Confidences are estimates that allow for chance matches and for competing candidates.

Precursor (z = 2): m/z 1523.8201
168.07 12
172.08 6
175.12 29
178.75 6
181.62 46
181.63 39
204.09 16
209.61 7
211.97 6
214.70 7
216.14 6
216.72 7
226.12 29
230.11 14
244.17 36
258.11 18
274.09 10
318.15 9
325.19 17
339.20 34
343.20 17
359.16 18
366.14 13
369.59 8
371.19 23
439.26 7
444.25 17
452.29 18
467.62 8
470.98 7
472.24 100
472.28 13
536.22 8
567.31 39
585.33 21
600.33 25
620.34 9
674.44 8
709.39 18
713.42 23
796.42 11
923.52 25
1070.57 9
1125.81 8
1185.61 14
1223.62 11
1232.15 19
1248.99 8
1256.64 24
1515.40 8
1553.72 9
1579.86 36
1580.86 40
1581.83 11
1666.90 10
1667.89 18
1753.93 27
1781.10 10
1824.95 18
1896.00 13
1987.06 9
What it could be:
1. ITQEIPQLLDAASSPLIADEEVLQDLPK 99%
Modified residues: none | Theoretical neutral mass: 3045.6122 Da | Precursor error: +4.4 ppm | Share of listed intensity explained: 64% | From protein: Neutral cholesterol ester hydrolase 1 (Nceh1, G3H6H1) | Protein positions: 312-339
Peak identities: 226.12 (int. PQ), 230.11 (int. TQ), 244.17 (y2), 258.11 (int. QE), 325.19 (b3-H2O), 339.20 (int. IPQ), 343.20 (b3), 359.16 (int. TQE), 371.19 (int. QEI), 444.25 (a4), 452.29 (int. IPQL), 472.24 (b4), 472.28 (y4), 567.31 (b5-H2O), 585.33 (b5), 600.33 (y5), 713.42 (y6), 923.52 (b8), 1070.57 (y9), 1185.61 (y10), 1256.64 (y11), 1579.86 (y14), 1580.86 (y14 iso1), 1666.90 (y15), 1667.89 (y15 iso1), 1753.93 (y16), 1824.95 (y17), 1896.00 (y18)

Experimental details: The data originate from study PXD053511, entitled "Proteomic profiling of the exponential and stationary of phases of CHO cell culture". Source organism: Cricetulus griseus. Sample conditions: strain: CHO-K1GS (non-antibody producing); material: cell pellet; medium: CD FortiCHO with 4 mM L-glutamine; treatment: cycloheximide before harvest; dose: 100 µg/ml for 5 min; time: 96 h (exponential phase). Digest: trypsin. Mass spectrometer Orbitrap Eclipse, fragmentation HCD.